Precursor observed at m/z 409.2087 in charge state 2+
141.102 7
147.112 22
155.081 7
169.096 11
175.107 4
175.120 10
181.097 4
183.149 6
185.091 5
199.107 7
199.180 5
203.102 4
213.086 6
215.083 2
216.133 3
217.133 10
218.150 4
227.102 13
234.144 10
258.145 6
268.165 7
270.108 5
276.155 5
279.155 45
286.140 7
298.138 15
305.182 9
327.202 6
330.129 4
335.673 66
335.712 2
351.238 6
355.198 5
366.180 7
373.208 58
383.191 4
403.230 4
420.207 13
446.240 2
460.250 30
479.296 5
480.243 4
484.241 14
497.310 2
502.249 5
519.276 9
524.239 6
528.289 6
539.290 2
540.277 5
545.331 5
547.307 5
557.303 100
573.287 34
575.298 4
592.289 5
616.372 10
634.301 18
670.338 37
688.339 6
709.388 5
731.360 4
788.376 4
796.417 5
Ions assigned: 147.11: y1 +K | 276.16: y2 +E | 373.21: y3 +P | 502.25: y4 +E | 573.29: y5 +A | 670.34: y6 +P | 335.67: y6^2 | 258.15: y2-H2O | 355.20: y3-H2O | 484.24: y4-H2O | 217.13: a2 | 298.14: internal PAE
Likeliest peptide: FPAEPEK (prob. 99%)
Chemical formula: C38H56N8O12
Calculated mass: 816.4018 Da
Precursor mass error: +1.3 ppm
Cleavages seen: 6 of 6
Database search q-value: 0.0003
Organism: Bdellovibrio bacteriovorus
Order taken from the database: none

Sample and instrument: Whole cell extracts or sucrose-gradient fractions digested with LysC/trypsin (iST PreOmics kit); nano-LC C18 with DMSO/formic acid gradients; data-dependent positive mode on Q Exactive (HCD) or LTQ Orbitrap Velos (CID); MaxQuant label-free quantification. The protease used was trypsin. Ions fragmented via HCD.